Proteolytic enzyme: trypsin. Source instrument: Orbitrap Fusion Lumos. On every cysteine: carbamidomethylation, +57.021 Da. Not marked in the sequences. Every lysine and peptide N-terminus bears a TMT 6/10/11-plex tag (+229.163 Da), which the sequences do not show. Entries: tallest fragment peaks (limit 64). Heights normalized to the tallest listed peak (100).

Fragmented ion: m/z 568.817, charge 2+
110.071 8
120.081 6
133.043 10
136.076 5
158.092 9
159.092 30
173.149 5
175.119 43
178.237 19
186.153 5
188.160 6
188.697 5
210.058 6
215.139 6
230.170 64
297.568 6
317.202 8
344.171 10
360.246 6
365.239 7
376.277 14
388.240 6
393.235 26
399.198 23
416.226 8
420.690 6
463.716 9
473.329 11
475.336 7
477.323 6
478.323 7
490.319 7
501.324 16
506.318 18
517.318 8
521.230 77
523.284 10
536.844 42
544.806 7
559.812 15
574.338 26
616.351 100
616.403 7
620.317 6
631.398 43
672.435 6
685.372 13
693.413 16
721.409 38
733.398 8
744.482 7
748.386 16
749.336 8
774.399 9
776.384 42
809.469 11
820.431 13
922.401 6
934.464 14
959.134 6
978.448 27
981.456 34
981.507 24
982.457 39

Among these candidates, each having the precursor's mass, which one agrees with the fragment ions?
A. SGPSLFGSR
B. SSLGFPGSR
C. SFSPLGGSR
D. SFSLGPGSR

B, SSLGFPGSR. Series b and y, matched ions: 3 for A, 9 for B, 3 for C and 5 for D.

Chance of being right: 99%
Identified fragments: 175.119 y1; 416.226 y4; 620.317 y6; 733.398 y7; 820.431 y8; 317.202 b1; 517.318 b3; 574.338 b4; 721.409 b5; 158.092 y1-17; 399.198 y4-17; 693.413 a5; 559.812 precursor-18^2+; 120.081 F immonium; 230.170 intact tag
Probably co-isolated: GTLDCWR/2 at m/z 568.79, with 388.240 b2; 501.324 b3; 521.230 y3; 616.351 b4; 749.336 y5; 776.384 b5